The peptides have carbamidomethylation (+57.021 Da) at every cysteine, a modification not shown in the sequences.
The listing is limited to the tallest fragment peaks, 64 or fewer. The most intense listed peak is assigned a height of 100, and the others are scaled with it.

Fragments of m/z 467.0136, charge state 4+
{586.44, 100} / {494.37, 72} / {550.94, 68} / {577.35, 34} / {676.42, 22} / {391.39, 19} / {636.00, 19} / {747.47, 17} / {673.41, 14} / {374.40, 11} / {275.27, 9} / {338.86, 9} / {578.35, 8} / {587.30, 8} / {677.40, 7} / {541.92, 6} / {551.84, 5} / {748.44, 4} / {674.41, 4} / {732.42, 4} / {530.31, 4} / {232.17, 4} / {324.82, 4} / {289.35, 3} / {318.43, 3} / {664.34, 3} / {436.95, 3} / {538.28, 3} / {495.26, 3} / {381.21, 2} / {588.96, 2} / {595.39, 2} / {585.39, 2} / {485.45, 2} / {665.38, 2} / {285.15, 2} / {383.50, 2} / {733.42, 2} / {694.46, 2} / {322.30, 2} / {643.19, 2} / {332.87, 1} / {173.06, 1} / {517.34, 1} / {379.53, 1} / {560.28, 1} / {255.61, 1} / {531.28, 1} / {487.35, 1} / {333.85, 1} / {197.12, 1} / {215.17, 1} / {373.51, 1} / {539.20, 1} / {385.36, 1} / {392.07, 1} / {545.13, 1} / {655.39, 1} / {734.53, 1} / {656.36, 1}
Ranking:
  EIRPVVALDGGDIVFHK - 99%
Modified residues: none
Molecular formula: C85H137N23O24
Calculated mass: 1864.0207 Da
Precursor neutral mass: 1864.025 Da
Order not shown by the fragments: E1-V5, G10-I13, V14-K17
Fragment matches:
{586.44, 100} "y11++" / {494.37, 72} "y9++" / {550.94, 68} "y10++" / {577.35, 34} "b5-H2O or y11-H2O++" / {676.42, 22} "b6-H2O or y13-H2O++" / {391.39, 19} "y11+++" / {636.00, 19} "y12++" / {747.47, 17} "b7-H2O" / {673.41, 14} "unknown" / {374.40, 11} "b7-H2O++" / {275.27, 9} "unknown" / {338.86, 9} "b6-H2O++" / {578.35, 8} "unknown" / {587.30, 8} "unknown" / {677.40, 7} "unknown" / {541.92, 6} "unknown" / {551.84, 5} "unknown" / {748.44, 4} "unknown" / {674.41, 4} "unknown" / {732.42, 4} "unknown" / {530.31, 4} "y4" / {232.17, 4} "unknown" / {324.82, 4} "unknown" / {289.35, 3} "unknown" / {318.43, 3} "unknown" / {664.34, 3} "unknown" / {436.95, 3} "y8++" / {538.28, 3} "unknown" / {495.26, 3} "unknown" / {381.21, 2} "b3-H2O" / {588.96, 2} "unknown" / {595.39, 2} "b5" / {585.39, 2} "unknown" / {485.45, 2} "unknown" / {665.38, 2} "unknown" / {285.15, 2} "unknown" / {383.50, 2} "unknown" / {733.42, 2} "unknown" / {694.46, 2} "unknown" / {322.30, 2} "unknown" / {643.19, 2} "unknown" / {332.87, 1} "unknown" / {173.06, 1} "unknown" / {517.34, 1} "unknown" / {379.53, 1} "unknown" / {560.28, 1} "unknown" / {255.61, 1} "unknown" / {531.28, 1} "y4 iso1" / {487.35, 1} "unknown" / {333.85, 1} "unknown" / {197.12, 1} "unknown" / {215.17, 1} "unknown" / {373.51, 1} "unknown" / {539.20, 1} "unknown" / {385.36, 1} "unknown" / {392.07, 1} "unknown" / {545.13, 1} "unknown" / {655.39, 1} "unknown" / {734.53, 1} "unknown" / {656.36, 1} "unknown"

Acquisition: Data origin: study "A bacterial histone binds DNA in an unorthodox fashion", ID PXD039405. Recorded for this sample: organism: Bdellovibrio bacteriovorus; material: cells; extract: sucrose gradient top fraction (soluble cytosolic proteins); method: LTQ Orbitrap Velos, CID, 120 min stepped gradient. The digesting enzyme was trypsin. Fragmentation by CID. Low-resolution MS/MS; allow 0.5 m/z on fragment masses.